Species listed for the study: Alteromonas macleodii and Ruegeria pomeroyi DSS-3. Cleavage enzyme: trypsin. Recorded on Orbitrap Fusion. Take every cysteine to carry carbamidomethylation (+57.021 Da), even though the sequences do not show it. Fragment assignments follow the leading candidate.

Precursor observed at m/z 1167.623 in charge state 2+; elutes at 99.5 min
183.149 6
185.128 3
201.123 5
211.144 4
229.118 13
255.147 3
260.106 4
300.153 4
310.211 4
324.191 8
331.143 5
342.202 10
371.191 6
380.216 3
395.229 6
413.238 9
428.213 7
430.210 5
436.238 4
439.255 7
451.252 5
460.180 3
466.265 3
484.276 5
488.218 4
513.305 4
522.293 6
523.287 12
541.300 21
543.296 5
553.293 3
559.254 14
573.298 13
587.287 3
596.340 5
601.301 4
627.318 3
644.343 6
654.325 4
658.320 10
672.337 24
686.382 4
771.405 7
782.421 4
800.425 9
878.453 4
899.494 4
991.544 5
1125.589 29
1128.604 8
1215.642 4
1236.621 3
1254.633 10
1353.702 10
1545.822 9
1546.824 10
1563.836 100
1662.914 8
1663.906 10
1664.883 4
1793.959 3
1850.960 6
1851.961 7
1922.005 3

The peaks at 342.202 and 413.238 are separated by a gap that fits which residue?
For a gap of 71.036, the match is alanine (A), with residue mass 71.037.

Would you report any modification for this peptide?
Nope.

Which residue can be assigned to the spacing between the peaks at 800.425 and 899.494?
The gap amounts to 99.069; the matching residue is valine (V) at residue mass 99.068.

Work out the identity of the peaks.
y4	436.24
y5	573.30
y6	686.38
y7	800.43
y8	899.49
y10	1125.59
y11	1254.63
y12	1353.70
y14	1563.84
y14(2+)	782.42
y15	1662.91
y16	1793.96
y17	1850.96
y18	1922.01
b2	229.12
b3	342.20
b4	413.24
b5	484.28
b6	541.30
b7	672.34
b8	771.41
y11-H2O	1236.62
y14-H2O	1545.82
b3-H2O	324.19
b4-H2O	395.23
b5-H2O	466.27
b6-H2O	523.29
b7-H2O	654.33
a2	201.12
a6	513.31
a7	644.34
internal PI-CO	183.15
internal IA	185.13
internal PI	211.14
internal AGM	260.11
internal VPI	310.21
internal AAGM	331.14
internal PIVE	439.26
internal PEVNI	553.29
y14-H2O 13C	1546.82
y15 13C	1663.91
y17 13C	1851.96

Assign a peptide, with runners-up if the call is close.
EVIAAGMVPIVEPEVNIHSTTK
Assignment confidence: high, 99%